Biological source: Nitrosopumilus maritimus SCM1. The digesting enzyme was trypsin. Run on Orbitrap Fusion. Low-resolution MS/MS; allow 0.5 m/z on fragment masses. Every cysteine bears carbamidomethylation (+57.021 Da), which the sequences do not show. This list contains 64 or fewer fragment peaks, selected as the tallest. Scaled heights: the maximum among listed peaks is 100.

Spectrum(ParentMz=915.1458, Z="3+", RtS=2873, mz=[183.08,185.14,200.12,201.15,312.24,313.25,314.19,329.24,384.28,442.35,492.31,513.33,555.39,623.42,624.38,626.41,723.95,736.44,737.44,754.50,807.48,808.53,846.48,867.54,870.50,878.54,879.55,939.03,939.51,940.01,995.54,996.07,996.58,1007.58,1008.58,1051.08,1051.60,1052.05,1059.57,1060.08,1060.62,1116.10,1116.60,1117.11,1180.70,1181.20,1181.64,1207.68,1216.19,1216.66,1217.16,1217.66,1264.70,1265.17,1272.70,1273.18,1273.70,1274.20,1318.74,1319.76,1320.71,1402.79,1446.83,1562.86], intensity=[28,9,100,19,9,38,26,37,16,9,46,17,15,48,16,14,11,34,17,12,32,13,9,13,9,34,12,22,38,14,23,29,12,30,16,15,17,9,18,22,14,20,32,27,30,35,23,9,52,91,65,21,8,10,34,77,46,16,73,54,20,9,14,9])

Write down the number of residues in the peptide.
24 residues in total.

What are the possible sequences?
#1 AQIAELQLWEDKPTIEAALMYPGR: confident

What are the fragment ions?
y3 at 329.24, y4 at 492.31, y5 at 623.42, y6 at 736.44, y7 at 807.48, y8 at 878.54, y9 at 1007.58, y12 at 1318.74, y13 at 1446.83, y13++ at 723.95, y16++ at 939.03, y18++ at 1059.57, y19++ at 1116.10, y20++ at 1180.70, y21++ at 1216.19, y22++ at 1272.70, b2 at 200.12, b3 at 313.25, b4 at 384.28, b5 at 513.33, b6 at 626.41, b7 at 754.50, b8 at 867.54, b2-NH3 at 183.08, y3-NH3 or y5++ at 312.24, y17++ or b18-H2O++ at 995.54, y5 isotope at 624.38, y7 isotope at 808.53, y8 isotope at 879.55, y9 isotope at 1008.58, y12 isotope at 1319.76

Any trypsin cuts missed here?
Count: 0.